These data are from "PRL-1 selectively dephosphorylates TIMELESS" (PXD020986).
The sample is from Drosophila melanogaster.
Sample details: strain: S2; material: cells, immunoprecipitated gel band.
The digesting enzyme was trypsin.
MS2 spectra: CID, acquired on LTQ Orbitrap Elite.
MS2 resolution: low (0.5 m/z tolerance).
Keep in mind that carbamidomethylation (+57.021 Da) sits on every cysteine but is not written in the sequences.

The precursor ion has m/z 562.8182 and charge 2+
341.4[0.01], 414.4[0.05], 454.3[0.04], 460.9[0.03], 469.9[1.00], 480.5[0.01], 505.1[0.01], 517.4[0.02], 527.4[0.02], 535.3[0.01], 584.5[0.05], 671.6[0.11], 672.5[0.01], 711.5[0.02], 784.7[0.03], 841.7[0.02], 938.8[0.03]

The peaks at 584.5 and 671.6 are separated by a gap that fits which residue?
A gap of 87.1 fits serine (S), residue mass 87.0.

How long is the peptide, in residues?
12 residues.

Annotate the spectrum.
y4	414.4
b5	454.3
y10-H2O(2+)	460.9
y10(2+)	469.9
y6	584.5
y7	671.6
y7 iso1	672.5
b8	711.5
y8	784.7
y9	841.7
y10	938.8

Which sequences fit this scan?
GEPGLSGLPGLK
Reliability: firm, 99%
Could also be: none in contention

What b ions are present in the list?
b5 and b8.

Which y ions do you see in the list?
y4, y6, y7, y8, y9 and y10.

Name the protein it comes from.
Collagen alpha-1(IV) chain (Col4a1, P08120), residues 1177 to 1188 (other genes whose proteins hold it: 1).